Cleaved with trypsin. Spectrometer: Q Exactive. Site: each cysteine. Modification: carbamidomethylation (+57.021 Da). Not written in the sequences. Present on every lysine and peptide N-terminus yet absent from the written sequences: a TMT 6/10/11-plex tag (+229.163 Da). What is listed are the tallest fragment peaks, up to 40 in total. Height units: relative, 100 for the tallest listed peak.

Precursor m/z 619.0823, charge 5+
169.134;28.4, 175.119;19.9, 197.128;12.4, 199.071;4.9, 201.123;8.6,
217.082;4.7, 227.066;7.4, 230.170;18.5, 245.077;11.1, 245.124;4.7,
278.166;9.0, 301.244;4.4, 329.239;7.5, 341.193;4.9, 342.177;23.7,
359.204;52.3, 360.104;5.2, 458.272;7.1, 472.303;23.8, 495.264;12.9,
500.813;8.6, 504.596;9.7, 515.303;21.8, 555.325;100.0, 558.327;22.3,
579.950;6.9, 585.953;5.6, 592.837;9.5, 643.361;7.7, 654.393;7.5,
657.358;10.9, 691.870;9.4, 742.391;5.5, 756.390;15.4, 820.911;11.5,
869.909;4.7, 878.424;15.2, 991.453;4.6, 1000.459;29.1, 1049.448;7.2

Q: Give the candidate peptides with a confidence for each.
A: VADAKGDS[Phospho]ES[Phospho]EEDEDLEVPVPSR - 0.99

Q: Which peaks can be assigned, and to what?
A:
- y1 +R, 175.119
- y3 +PS, 359.204
- y4 +V, 458.272
- y5 +P, 555.325
- y5^2, 278.166
- y6 +V, 654.393
- b1 +V, 329.239
- b3 +AD, 515.303
- b5^2 +AK, 472.303
- b6^2 +G, 500.813
- b7^2 +D, 558.327
- y2-NH3, 245.124
- y3-H2O, 341.193
- y3-NH3, 342.177
- b8-H3PO4^2, 592.837
- b9-H3PO4^2, 657.358
- b12-H3PO4^2, 869.909
- b15-H3PO4^2, 1049.448
- a1, 301.244
- internal VP-CO, 169.134
- internal VP, 197.128
- internal ED-CO, 217.082
- internal ED-H2O, 227.066
- internal ED, 245.077
- internal DED, 360.104
- intact tag, 230.170

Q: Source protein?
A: cAMP-dependent protein kinase type II-alpha regulatory subunit (PRKAR2A, P13861), residues 71 to 93.

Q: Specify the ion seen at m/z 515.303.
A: m/z 515.303 is assigned as b3, that is, the first 3 residues (VAD), charge 1+.

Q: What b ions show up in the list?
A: b1, b3, b5, b6 and b7.